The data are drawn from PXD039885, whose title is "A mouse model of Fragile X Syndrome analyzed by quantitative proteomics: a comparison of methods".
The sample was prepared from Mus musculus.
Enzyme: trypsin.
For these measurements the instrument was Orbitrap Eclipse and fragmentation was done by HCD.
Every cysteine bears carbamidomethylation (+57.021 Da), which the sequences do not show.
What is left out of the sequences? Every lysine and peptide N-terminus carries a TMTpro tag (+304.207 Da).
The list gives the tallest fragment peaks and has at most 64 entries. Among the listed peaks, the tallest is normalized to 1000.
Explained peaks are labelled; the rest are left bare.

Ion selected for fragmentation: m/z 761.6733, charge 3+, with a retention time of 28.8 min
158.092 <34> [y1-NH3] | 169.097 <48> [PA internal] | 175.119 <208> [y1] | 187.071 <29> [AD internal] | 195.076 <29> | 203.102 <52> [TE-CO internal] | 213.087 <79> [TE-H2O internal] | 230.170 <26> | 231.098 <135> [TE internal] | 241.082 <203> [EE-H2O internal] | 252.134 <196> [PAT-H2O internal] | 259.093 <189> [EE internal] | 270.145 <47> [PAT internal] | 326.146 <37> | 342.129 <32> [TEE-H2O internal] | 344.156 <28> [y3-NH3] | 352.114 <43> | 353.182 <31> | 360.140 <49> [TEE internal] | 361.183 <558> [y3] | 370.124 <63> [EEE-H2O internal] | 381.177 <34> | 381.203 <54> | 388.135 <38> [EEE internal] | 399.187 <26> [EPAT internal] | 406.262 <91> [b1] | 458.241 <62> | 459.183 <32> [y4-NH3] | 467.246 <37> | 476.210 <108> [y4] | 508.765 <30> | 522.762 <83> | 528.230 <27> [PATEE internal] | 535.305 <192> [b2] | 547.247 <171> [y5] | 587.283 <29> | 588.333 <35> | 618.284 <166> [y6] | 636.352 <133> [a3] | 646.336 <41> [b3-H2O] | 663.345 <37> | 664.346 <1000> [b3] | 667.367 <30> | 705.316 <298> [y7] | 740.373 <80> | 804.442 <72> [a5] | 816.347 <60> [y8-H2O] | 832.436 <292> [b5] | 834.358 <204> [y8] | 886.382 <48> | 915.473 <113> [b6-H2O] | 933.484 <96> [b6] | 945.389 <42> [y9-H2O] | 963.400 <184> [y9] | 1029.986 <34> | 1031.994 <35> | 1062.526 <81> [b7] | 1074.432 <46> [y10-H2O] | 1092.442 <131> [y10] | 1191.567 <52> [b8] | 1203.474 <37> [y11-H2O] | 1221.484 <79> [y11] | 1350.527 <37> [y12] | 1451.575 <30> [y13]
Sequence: TEEPATEEEEESAADGER
Assignment confidence: high
Elemental formula: C85[13C]7H144N22[15N]2O43
Intensity explained: 88%
Bond coverage: 15 of 17
Source protein: Striatin-interacting proteins 2 (Strip2, Q8C9H6)
Order not shown by the fragments: P4-A5, G16-E17